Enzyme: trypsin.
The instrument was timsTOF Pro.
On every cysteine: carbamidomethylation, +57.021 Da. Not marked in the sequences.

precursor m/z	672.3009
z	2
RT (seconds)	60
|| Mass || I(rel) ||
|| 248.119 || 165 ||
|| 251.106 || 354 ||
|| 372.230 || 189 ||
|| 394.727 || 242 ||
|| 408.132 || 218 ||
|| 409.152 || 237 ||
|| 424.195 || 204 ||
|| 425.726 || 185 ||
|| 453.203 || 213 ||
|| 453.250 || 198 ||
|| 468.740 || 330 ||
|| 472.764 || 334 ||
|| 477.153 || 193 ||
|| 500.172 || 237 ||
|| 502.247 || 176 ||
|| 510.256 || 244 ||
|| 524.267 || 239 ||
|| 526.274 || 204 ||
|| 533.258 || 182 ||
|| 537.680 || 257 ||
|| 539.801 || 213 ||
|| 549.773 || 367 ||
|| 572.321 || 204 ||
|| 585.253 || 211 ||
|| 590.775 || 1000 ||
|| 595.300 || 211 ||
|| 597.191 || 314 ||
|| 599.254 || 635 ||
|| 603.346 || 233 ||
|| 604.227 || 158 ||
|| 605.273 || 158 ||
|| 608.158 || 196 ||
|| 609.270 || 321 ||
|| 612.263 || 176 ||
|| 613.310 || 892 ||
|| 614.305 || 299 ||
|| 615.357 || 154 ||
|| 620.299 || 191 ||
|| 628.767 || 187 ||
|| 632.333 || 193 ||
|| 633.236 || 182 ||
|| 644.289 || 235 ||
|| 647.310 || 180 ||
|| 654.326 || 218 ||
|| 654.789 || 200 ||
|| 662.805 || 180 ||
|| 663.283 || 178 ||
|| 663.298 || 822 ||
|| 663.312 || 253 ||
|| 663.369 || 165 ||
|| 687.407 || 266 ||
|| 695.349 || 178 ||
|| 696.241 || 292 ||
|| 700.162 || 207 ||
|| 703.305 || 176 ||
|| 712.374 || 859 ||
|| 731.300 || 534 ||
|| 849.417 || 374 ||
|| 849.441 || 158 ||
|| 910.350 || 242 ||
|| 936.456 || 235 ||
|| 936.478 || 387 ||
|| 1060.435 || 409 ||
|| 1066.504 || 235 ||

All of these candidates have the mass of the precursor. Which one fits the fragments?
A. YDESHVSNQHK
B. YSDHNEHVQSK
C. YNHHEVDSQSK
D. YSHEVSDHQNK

Candidate A. b and y ions that find a matching peak: 11 for A, 3 for B, 3 for C and 5 for D.

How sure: almost certain, 99%
Ions assigned:
y4+	526.274
y5+	613.310
y6+	712.374
y7+	849.441
y8+	936.456
y8++	468.740
y9++	533.258
y10++	590.775
b6+	731.300
b9+	1060.435
b10++	599.254
y5-H2O+	595.300
y6-NH3+	695.349
b4-H2O+	477.153
a2+	251.106
a6+	703.305
precursor-H2O++	663.298